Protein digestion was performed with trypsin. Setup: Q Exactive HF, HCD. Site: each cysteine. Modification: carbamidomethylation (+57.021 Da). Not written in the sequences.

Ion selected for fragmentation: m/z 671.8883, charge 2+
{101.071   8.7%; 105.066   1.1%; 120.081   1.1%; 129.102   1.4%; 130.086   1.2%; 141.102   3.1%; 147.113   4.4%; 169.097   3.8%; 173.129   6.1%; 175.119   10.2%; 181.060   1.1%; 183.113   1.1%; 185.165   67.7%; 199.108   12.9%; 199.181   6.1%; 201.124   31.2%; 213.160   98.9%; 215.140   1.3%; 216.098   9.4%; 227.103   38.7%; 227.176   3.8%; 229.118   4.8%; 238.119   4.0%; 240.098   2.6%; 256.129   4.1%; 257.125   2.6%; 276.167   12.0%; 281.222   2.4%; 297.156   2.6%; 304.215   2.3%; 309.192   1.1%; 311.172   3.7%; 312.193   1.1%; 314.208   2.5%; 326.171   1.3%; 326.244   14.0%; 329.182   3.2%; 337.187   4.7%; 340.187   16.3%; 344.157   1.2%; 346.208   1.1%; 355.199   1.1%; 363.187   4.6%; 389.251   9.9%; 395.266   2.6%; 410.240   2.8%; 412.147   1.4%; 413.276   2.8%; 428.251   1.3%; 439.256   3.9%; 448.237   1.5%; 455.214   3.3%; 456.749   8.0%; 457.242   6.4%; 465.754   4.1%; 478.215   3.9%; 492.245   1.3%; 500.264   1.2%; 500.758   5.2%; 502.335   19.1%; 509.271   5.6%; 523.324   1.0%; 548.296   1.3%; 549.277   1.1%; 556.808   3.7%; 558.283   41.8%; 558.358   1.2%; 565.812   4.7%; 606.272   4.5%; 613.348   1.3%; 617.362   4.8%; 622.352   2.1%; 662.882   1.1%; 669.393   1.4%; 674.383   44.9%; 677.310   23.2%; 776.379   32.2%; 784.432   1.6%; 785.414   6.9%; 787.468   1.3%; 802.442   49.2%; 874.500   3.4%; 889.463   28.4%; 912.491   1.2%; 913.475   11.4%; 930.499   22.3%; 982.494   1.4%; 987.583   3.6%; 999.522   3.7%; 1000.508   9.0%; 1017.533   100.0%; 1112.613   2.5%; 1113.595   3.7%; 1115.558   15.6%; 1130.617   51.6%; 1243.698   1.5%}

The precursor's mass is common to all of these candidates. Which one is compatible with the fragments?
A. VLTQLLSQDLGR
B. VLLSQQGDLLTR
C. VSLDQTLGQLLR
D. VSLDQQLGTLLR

VLLSQQGDLLTR, candidate B.

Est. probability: 99%
What each peak is:
* 175.12 = y(1)
* 276.17 = y(2)
* 389.25 = y(3)
* 502.34 = y(4)
* 617.36 = y(5)
* 674.38 = y(6)
* 802.44 = y(7)
* 930.50 = y(8)
* 465.75 = y(8)(2+)
* 1017.53 = y(9)
* 509.27 = y(9)(2+)
* 1130.62 = y(10)
* 565.81 = y(10)(2+)
* 1243.70 = y(11)
* 622.35 = y(11)(2+)
* 213.16 = b(2)
* 326.24 = b(3)
* 413.28 = b(4)
* 669.39 = b(6)
* 329.18 = y(6)-NH3(2+)
* 784.43 = y(7)-H2O
* 785.41 = y(7)-NH3
* 912.49 = y(8)-H2O
* 913.48 = y(8)-NH3
* 456.75 = y(8)-H2O(2+)
* 457.24 = y(8)-NH3(2+)
* 999.52 = y(9)-H2O
* 1000.51 = y(9)-NH3
* 500.26 = y(9)-H2O(2+)
* 500.76 = y(9)-NH3(2+)
* 1112.61 = y(10)-H2O
* 1113.60 = y(10)-NH3
* 556.81 = y(10)-H2O(2+)
* 613.35 = y(11)-H2O(2+)
* 395.27 = b(4)-H2O
* 523.32 = b(5)-H2O
* 185.17 = a(2)
* 662.88 = prec-H2O(2+)
* 173.13 = internal LS-CO
* 183.11 = internal LS-H2O
* 199.18 = internal LL-CO
* 201.12 = internal LS
* 215.14 = internal LT
* 216.10 = internal SQ
* 227.18 = internal LL
* 257.13 = internal QQ
* 314.21 = internal LLS
* 344.16 = internal SQQ
* 101.07 = Q immonium
Probable co-eluting peptide: DLPEIVAQDSEK/2 at m/z 672.34, with y(1) 147.11, b(2) 229.12, b(3) 326.17, y(3) 363.19, b(4) 455.21, y(4) 478.22, y(5) 606.27, y(6) 677.31, y(7) 776.38, y(8) 889.46, y(10) 1115.56